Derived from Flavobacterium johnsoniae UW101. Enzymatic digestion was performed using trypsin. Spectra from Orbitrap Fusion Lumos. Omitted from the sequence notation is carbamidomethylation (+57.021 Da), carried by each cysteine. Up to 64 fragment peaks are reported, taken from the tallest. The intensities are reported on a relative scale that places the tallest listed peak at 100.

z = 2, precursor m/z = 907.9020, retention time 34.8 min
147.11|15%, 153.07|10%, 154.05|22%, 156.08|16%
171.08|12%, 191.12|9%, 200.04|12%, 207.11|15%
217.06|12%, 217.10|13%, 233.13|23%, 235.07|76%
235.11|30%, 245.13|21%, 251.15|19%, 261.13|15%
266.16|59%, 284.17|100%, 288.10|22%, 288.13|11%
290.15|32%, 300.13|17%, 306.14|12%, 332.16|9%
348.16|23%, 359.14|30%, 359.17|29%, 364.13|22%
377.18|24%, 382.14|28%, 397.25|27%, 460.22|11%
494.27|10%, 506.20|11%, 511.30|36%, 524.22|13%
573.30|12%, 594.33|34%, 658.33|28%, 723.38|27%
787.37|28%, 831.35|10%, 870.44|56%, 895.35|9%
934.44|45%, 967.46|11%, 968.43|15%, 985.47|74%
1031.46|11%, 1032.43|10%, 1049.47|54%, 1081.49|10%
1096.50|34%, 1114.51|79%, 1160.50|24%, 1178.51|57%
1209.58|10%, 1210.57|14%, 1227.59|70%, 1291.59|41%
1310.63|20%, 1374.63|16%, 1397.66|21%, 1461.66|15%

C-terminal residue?
Lysine, written K.

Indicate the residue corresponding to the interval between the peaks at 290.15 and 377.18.
They sit 87.03 apart, and that matches serine (S) (residue mass 87.03).

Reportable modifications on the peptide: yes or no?
Yes. Modification entry: oxidation on M5 and oxidation on M11.

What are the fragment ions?
147.11 -> y1, 284.17 -> y2, 397.25 -> y3, 511.30 -> y4, 658.33 -> y5, 787.37 -> y6, 934.44 -> y7, 1049.47 -> y8, 1178.51 -> y9, 1291.59 -> y10, 290.15 -> b3, 377.18 -> b4, 524.22 -> b5, 266.16 -> y2-H2O, 494.27 -> y4-NH3, 594.33 -> y5-CH4SO, 723.38 -> y6-CH4SO, 870.44 -> y7-CH4SO, 985.47 -> y8-CH4SO, 1031.46 -> y8-H2O, 1114.51 -> y9-CH4SO, 1160.50 -> y9-H2O, 1227.59 -> y10-CH4SO, 1374.63 -> y11-CH4SO, 1461.66 -> y12-CH4SO, 359.17 -> b4-H2O, 460.22 -> b5-CH4SO, 506.20 -> b5-H2O, 573.30 -> b6-CH4SO, 288.13 -> internal-AFS-H2O, 306.14 -> internal-AFS, 348.16 -> internal-SM(+15.99)L, 364.13 -> internal-FSM(+15.99)-H2O, 382.14 -> internal-FSM(+15.99)

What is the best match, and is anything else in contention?
* AAFSM(+15.99)LEDFEM(+15.99)NLHK (99%)

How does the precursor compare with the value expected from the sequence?
m/z (calc) = 907.9080; error = -6.6 ppm.

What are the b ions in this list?
b3, b4 and b5.